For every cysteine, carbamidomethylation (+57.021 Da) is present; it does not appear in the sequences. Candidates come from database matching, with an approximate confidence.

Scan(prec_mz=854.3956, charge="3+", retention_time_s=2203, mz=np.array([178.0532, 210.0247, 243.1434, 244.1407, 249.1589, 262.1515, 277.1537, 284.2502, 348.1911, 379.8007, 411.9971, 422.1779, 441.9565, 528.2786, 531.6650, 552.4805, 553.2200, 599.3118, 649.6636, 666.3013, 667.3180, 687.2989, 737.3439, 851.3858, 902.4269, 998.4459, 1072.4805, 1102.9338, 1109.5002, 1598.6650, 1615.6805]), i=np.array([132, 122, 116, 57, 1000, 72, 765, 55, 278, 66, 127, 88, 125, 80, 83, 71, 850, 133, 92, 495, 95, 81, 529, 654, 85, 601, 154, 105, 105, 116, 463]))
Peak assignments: 243.1434 (internal NK); 244.1407 (y2-H2O); 249.1589 (a2); 262.1515 (y2); 277.1537 (b2); 348.1911 (b3); 422.1779 (y3); 553.2200 (y4); 666.3013 (y5); 737.3439 (y6); 851.3858 (y7); 998.4459 (y8); 1109.5002 (y9-NH3); 1598.6650 (y14-NH3); 1615.6805 (y14)
Leading candidate: LYAAGENKVGTDESQFNAIMCSR (90%)
Modifications: only the fixed ones; Monoisotopic mass: 2560.1686 Da; Error: -1.4 ppm; Bond coverage: 10 of 22; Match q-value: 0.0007

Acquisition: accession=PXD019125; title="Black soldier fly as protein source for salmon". Sample origin: Salmo salar. The sample: material: skin mucus; time: 7 weeks of feeding. Protease for the digest: trypsin. The measurements used Q Exactive as the mass spectrometer and HCD for fragmentation.